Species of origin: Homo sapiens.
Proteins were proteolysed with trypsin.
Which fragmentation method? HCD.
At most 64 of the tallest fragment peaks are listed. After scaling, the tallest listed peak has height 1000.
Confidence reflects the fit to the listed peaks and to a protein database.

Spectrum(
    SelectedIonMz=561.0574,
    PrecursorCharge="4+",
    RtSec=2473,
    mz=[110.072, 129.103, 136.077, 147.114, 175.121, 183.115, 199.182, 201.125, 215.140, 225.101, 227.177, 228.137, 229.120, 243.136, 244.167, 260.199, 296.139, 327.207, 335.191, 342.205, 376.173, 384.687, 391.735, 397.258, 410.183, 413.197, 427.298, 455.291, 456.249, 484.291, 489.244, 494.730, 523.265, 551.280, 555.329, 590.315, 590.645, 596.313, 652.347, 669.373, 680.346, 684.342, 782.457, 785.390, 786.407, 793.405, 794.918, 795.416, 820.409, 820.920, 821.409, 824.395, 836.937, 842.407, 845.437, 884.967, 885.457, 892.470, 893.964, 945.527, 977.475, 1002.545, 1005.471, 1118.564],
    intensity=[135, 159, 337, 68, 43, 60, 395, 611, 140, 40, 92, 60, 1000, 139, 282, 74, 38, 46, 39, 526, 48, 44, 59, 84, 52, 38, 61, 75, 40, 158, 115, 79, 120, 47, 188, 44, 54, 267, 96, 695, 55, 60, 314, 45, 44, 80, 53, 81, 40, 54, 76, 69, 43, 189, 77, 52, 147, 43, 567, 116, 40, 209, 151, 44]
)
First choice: VELIPTKENNTGYINASHIK (prob. 99%)
PTMs: none; Chemical formula: C99H161N27O32; Monoisotopic mass: 2240.1801 Da; Precursor error: +9.1 ppm; Explained intensity: 79%; Measured neutral mass: 2240.200 Da; Residues the ladder does not order: V1-E2, K7-T11
Fragment assignments: 229.120 (b2); 669.373 (y6); 201.125 (a2); 893.964 (y16^2+); 342.205 (b3); 199.182 (internal LI-CO); 136.077 (Imm-Y); 782.457 (y7); 596.313 (y16^3+); 1002.545 (y9); 555.329 (y5); 129.103 (y1-H2O); 484.291 (y4); 885.457 (y16-NH3^2+); 215.140 (internal EL-CO); 243.136 (internal EL); 110.072 (Imm-H); 945.527 (y8); 652.347 (y6-NH3); 227.177 (internal LI); 397.258 (y3); 795.416 (y14^2+ 13C); 845.437 (y15^2+); 455.291 (b4); 260.199 (y2); 147.114 (y1); 427.298 (a4); 228.137 (internal IN); 391.735 (y7^2+); 794.918 (y14^2+); 884.967 (y16-H2O^2+); 410.183 (internal NASH); 327.207 (internal PTK); 786.407 (y14-NH3^2+); 456.249 (internal PTKE); 225.101 (internal SH); 335.191 (y6^2+); 296.139 (internal ASH)